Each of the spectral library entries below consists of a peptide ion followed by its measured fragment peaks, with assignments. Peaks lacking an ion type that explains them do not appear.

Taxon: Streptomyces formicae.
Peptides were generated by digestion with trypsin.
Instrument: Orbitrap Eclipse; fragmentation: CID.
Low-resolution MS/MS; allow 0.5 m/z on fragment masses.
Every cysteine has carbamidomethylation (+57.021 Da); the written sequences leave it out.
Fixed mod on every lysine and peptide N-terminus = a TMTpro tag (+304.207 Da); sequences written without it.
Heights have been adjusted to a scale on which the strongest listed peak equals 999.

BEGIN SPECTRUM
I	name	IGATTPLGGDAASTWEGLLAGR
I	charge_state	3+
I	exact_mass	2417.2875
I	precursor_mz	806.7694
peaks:
1) 303.2 = 232 y3
2) 416.3 = 400 y4
3) 418.3 = 193 b1
4) 546.4 = 226 b3
5) 586.4 = 565 y6
6) 587.4 = 193 y6+i
7) 629.9 = 339 b11²⁺
8) 647.4 = 171 b4
9) 665.4 = 498 b12²⁺
10) 715.5 = 297 y7
11) 748.5 = 493 b5
12) 749.4 = 154 b5+i
13) 750.4 = 450 b14-H2O²⁺
14) 836.4 = 160 y17²⁺
15) 843.4 = 213 b15-H2O²⁺
16) 901.5 = 305 y8
17) 917.0 = 173 b16²⁺
18) 946.0 = 215 b17²⁺
19) 1002.0 = 204 b18²⁺
20) 1002.5 = 816 y9
21) 1059.0 = 999 b19²⁺
22) 1089.6 = 294 y10
23) 1094.1 = 365 b20²⁺
END SPECTRUM
Probability: 0.99

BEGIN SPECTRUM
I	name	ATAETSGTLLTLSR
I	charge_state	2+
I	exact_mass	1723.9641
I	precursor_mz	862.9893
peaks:
1) 348.2 = 81 a1
2) 376.3 = 383 b1
3) 477.3 = 220 b2
4) 548.3 = 168 b3
5) 677.3 = 376 b4
6) 778.4 = 138 b5
7) 803.5 = 56 y7
8) 847.4 = 92 b6-H2O
9) 853.9 = 999 prec-H2O²⁺
10) 922.4 = 59 b7
11) 947.5 = 269 y9
12) 1005.4 = 105 b8-H2O
13) 1023.5 = 87 b8
14) 1048.6 = 679 y10
15) 1049.6 = 81 y10+i
16) 1118.5 = 63 b9-H2O
17) 1136.6 = 166 b9
18) 1177.6 = 397 y11
19) 1248.6 = 397 y12
20) 1349.7 = 957 y13
END SPECTRUM
Probability: 0.99

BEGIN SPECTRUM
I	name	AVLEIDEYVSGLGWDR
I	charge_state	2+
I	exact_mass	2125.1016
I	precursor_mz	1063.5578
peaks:
1) 376.3 = 253 b1
2) 475.4 = 259 b2
3) 533.2 = 91 y4
4) 588.4 = 206 b3
5) 703.4 = 99 y6
6) 717.4 = 267 b4
7) 790.4 = 325 y7
8) 830.6 = 188 b5
9) 889.4 = 190 y8
10) 945.6 = 703 b6
11) 946.5 = 120 b6+i
12) 1052.5 = 213 y9
13) 1074.5 = 198 b7
14) 1181.5 = 999 y10
15) 1182.6 = 205 y10+i
16) 1237.6 = 214 b8
17) 1296.6 = 426 y11
18) 1336.7 = 333 b9
19) 1409.7 = 529 y12
20) 1410.7 = 136 y12+i
21) 1423.7 = 97 b10
22) 1538.7 = 472 y13
23) 1539.7 = 128 y13+i
24) 1593.9 = 119 b12
25) 1651.8 = 514 y14
26) 1652.7 = 140 y14+i
27) 1750.8 = 449 y15
28) 1751.8 = 127 y15+i
29) 1952.0 = 251 b15
END SPECTRUM
Probability: 0.99